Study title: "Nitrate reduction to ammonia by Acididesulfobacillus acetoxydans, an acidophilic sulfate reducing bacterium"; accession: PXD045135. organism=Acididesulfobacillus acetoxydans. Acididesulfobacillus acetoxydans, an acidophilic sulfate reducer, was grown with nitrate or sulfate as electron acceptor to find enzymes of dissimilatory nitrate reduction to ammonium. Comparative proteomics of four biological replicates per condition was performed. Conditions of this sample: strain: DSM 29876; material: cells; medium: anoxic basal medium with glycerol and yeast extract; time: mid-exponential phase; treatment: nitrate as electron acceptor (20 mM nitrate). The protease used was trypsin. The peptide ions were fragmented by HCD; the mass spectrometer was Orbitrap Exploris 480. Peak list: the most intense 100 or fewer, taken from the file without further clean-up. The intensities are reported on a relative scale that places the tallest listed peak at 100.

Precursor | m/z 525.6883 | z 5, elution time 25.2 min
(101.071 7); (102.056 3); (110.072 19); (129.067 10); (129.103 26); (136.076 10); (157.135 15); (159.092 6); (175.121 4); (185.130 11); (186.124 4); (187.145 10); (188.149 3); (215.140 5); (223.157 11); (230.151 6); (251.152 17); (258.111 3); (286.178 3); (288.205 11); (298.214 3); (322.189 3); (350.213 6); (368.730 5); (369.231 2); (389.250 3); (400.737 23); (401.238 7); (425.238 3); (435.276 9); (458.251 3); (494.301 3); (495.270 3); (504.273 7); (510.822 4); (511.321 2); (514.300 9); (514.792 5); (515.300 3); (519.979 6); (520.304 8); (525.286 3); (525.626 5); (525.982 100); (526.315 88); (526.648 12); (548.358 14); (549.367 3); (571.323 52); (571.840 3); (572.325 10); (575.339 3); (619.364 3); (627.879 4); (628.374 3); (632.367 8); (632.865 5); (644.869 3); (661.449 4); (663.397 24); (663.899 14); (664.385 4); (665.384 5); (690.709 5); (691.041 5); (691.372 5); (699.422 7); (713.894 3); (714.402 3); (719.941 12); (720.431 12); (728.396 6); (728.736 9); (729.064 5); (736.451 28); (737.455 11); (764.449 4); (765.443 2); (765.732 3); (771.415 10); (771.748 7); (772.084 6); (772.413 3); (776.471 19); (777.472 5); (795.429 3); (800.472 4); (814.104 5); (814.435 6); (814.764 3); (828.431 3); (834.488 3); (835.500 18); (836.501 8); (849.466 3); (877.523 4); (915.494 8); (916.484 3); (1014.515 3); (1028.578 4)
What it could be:
1. LAGAEIARTEWYNEGKVPLHTLR, almost certain, 99%
Modified residues: none
Backbone bonds with an ion: 12 of 22
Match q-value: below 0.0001
Protein match: Small ribosomal subunit protein uS3 (rpsC, A0A8S0XVA3)
Precursor neutral mass: 2623.405 Da
Order taken from the database: L1-A2, G3-A4, A7-W11, G15-V17, P18-H20
Peaks accounted for: 736.451: y6, 110.072: imm H, 157.135: a2, 185.130: b2, 737.455: y6 iso1, 288.205: y2, 771.415: y19^3+, 136.076: imm Y, 728.736: y18^3+ iso1, 632.367: y11^2+, 771.748: y19^3+ iso1, 772.084: y19^3+ iso2, 728.396: y18^3+, 814.435: y21^3+ iso1, 159.092: imm W, 691.041: y17^3+ iso1, 690.709: y17^3+, 632.865: y11^2+ iso1, 368.730: y6^2+, 729.064: y18^3+ iso2, 814.104: y21^3+, 691.372: y17^3+ iso2, 175.121: y1, 764.449: b8-H2O, 510.822: y9^2+, 186.124: y3-H2O^2+, 102.056: imm E, 814.764: y21^3+ iso2, 389.250: y3, 258.111: int. GAE, 713.894: y12^2+, 772.413: y19^3+ iso3, 714.402: y12^2+ iso1, 575.339: y10^2+, 369.231: y6^2+ iso1, 511.321: y9^2+ iso1
Further peaks fit a co-eluting peptide: HLALILDTKGPEIR [z=3] - 251.152: b2, 322.189: b3, 435.276: b4, 514.300: y4, 548.358: b5, 571.323: y5, 699.422: y6, 776.471: b7, 800.472: y7, 877.523: b8, 915.494: y8, 1028.578: y9